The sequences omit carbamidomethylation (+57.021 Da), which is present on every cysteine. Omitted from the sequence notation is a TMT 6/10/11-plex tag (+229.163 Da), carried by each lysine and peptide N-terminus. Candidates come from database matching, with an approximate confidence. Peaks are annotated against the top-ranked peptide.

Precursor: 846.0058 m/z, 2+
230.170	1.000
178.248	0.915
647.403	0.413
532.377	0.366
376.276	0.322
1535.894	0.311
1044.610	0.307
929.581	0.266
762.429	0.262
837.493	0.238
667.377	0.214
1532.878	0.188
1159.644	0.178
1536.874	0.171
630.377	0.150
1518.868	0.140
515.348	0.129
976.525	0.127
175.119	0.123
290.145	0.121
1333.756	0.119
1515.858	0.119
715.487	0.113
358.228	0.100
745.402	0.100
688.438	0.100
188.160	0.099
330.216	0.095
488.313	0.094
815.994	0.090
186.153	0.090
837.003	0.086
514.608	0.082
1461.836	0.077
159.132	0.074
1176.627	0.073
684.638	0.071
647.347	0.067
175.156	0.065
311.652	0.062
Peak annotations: y1 = 376.28, y2 = 532.38, y3 = 647.40, y4 = 762.43, y6 = 976.53, b1 = 358.23, b2 = 715.49, b4 = 929.58, b5 = 1044.61, b6 = 1159.64, y2-NH3 = 515.35, y3-NH3 = 630.38, y4-NH3 = 745.40, parent-H2O 2+ = 837.00, parent-NH3 2+ = 837.49, intact tag = 230.17
Top candidate: QKVDDDRK
Confidence: confident, 99%
Modifications: only the fixed ones | Elemental formula: C64[13C]12H130N17[15N]3O22 | Backbone bonds with an ion: 6 of 7 | Measured neutral mass: 1689.997 Da | Residues whose order the peaks leave open: V3-D4

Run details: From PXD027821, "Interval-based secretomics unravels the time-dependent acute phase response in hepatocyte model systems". The sample material stems from Homo sapiens. Digestion was done with trypsin. Mass spectrometer used: Q Exactive.